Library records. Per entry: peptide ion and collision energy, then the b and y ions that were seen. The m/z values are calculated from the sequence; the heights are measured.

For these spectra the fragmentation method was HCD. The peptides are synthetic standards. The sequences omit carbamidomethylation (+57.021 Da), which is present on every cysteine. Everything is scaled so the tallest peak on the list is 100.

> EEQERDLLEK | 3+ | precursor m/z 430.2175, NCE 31
147.113|100 = y1+
276.155|52 = y2+
387.229|40 = y6++
389.239|40 = y3+
451.751|58 = y7++
502.324|17 = y4+
515.780|44 = y8++
580.301|15 = y9++
617.350|18 = y5+
1013.490|5 = b8+

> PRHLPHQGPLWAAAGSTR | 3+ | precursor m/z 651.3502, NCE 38
175.119|100 = y1+
254.161|36 = b2+
369.712|20 = b6++
433.741|13 = b7++
462.252|48 = b8++
491.257|13 = y5+
504.304|62 = b4+
510.778|9 = b9++
562.294|57 = y6+
567.320|9 = b10++
633.331|93 = y7+
738.416|50 = b6+
819.411|56 = y8+
932.495|10 = y9+
1029.548|26 = y10+
1086.569|41 = y11+
1214.628|11 = y12+

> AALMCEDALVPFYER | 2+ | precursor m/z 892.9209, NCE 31
143.081|3 = b2+
175.119|7 = y1+
256.166|25 = b3+
304.162|3 = y2+
387.206|3 = b4+
467.225|3 = y3+
547.237|1 = b5+
614.293|2 = y4+
676.279|1 = b6+
699.822|1 = y11++
711.346|100 = y5+
791.306|4 = b7+
810.414|26 = y6+
862.343|6 = b8+
923.499|17 = y7+
975.427|3 = b9+
994.536|16 = y8+
1074.496|1 = b10+
1109.563|19 = y9+
1238.605|17 = y10+
1398.636|24 = y11+
1529.676|6 = y12+
1642.760|1 = y13+

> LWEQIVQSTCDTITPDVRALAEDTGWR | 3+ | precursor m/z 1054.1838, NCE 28
175.119|4 = y1+
300.171|38 = b2+
429.213|15 = b3+
519.267|20 = y4+
557.272|36 = b4+
634.294|3 = y5+
637.336|24 = y11++
670.356|25 = b5+
743.376|42 = y13++
769.424|16 = b6+
793.900|29 = y14++
850.442|7 = y15++
897.483|7 = b7+
900.966|24 = y16++
958.479|11 = y17++
1038.494|18 = y18++
1089.018|32 = y19++
1132.534|69 = y20++
1196.563|66 = y21++
1246.098|100 = y22++
1273.665|10 = y11+
1302.640|26 = y23++
1366.669|15 = y24++
1431.190|20 = y25++